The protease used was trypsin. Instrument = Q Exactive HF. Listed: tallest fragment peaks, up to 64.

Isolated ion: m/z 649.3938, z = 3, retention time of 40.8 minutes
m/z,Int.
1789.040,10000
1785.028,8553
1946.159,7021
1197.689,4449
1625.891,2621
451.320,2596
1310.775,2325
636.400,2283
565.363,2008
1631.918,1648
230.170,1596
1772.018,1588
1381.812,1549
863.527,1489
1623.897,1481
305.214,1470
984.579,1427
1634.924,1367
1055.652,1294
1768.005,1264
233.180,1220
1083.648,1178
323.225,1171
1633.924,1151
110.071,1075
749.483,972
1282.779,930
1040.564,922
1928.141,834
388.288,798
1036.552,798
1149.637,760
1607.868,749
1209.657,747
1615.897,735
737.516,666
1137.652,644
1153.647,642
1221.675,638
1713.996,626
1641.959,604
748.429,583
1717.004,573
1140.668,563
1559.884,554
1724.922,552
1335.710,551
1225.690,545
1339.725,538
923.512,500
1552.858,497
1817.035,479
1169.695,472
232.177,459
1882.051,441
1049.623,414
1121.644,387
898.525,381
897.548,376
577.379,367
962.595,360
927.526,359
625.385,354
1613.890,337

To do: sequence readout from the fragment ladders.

The precursor appears at m/z 649.3938 with charge 3+; its neutral mass is 1945.160 Da.

Starting from water plus a proton (19.018), the y series reads from the C-terminus:
y1 451.320: +432.302 = K(+304.21)
y2 565.363: +114.043 = N
y3 636.400: +71.037 = A
y4 749.483: +113.083 = L/I
y5 863.527: +114.044 = N
y6 962.595: +99.068 = V
y7 1049.623: +87.028 = S
y8 1209.657: +160.034 = C(+57.02)
What is left from the last y ion to MH+: 736.51 = K(+304.21) with the terminal +304.21

Series: b; read from: N-terminus; start: a proton (1.007):
b1 737.516: +736.509 = K(+304.21) with the terminal +304.21
b2 897.548: +160.032 = C(+57.02)
b3 984.579: +87.031 = S
b4 1083.648: +99.069 = V
b5 1197.689: +114.041 = N
b6 1310.775: +113.086 = L/I
b7 1381.812: +71.037 = A
What remains between the final b ion and the whole peptide (MH+, less water)? 546.34 = a gap that could be K(+304.21) + N

Match = (+304.21)-K(+304.21)C(+57.02)SVNLANK(+304.21), mass (calc.) = 1945.160 Da. Note that the steps do not separate L from I.

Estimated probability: 99%
Fragment annotation: cleaved tag at 305.214 | y1 at 451.320 | y2 at 565.363 | y3 at 636.400 | b1 at 737.516 | b8 2+ at 748.429 | y4 at 749.483 | y5 at 863.527 | b2 at 897.548 | y6 at 962.595 | b3 at 984.579 | y7 at 1049.623 | a4 at 1055.652 | b4 at 1083.648 | a5 at 1169.695 | b5 at 1197.689 | y8 at 1209.657 | a6 at 1282.779 | b6 at 1310.775 | b7 at 1381.812 | parent at 1946.159